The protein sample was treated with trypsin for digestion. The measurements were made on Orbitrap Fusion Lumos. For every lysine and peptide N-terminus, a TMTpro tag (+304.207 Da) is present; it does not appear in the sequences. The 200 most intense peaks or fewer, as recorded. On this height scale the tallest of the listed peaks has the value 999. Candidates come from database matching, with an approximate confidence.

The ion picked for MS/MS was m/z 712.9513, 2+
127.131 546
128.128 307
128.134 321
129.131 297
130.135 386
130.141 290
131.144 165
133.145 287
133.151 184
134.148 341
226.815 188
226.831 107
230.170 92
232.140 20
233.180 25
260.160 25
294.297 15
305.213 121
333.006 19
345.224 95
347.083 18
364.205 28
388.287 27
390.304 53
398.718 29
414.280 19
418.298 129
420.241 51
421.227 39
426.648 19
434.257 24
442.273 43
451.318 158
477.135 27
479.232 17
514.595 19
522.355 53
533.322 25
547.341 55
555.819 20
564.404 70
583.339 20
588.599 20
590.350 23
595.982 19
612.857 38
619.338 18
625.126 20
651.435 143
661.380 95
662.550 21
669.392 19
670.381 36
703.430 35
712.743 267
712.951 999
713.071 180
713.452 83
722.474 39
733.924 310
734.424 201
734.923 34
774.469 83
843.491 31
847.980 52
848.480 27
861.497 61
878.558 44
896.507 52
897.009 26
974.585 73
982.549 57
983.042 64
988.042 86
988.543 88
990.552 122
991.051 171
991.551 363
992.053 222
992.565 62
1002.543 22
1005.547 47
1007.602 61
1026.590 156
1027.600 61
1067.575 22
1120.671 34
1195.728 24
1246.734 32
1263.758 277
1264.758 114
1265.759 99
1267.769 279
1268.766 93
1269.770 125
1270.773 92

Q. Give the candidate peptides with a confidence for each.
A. IENISLK
Confidence: 0.99
Close rivals: none in contention

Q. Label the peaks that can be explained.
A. 127.131: reporter; 128.128: reporter; 128.134: reporter; 129.131: reporter; 130.135: reporter; 130.141: reporter; 131.144: reporter; 133.145: reporter; 133.151: reporter; 134.148: reporter; 305.213: tag ion; 390.304: a1; 418.298: b1; 451.318: y1; 547.341: b2; 564.404: y2; 651.435: y3; 661.380: b3; 712.951: precursor^2; 713.452: precursor^2 M+1; 774.469: b4; 843.491: b5-H2O; 861.497: b5; 878.558: y5; 974.585: b6; 1007.602: y6